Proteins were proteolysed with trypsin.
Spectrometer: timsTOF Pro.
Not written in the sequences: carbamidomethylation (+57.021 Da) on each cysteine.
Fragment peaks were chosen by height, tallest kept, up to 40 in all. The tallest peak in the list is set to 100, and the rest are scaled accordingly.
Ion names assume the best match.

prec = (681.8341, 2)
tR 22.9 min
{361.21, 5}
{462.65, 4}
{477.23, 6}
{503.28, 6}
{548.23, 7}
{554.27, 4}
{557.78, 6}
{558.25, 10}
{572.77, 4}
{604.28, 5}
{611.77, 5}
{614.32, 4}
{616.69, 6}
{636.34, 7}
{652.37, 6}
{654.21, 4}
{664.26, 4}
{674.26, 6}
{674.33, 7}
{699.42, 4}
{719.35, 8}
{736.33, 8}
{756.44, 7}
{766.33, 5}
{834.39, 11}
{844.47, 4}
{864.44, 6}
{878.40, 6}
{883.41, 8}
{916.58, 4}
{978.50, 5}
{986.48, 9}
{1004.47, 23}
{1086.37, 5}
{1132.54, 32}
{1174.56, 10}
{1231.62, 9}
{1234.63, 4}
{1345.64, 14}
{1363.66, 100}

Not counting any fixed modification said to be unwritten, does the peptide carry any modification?
None to report.

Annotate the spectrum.
477.23 y5
719.35 y7
834.39 y8
1004.47 y10
1132.54 y11
1231.62 y12
986.48 y10-H2O
557.78 y11-H2O 2+
558.25 y11-NH3 2+

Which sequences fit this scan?
MVQGLDELGGTDK (99%)

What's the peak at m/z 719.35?
Identity of m/z 719.35: y7 - the last 7 residues (ELGGTDK), charge 1+.

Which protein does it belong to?
Thioredoxin domain-containing protein 9 (AM587_10009111, A0A0W8DEX5), residues 159 to 171 (other genes whose proteins hold it: 3).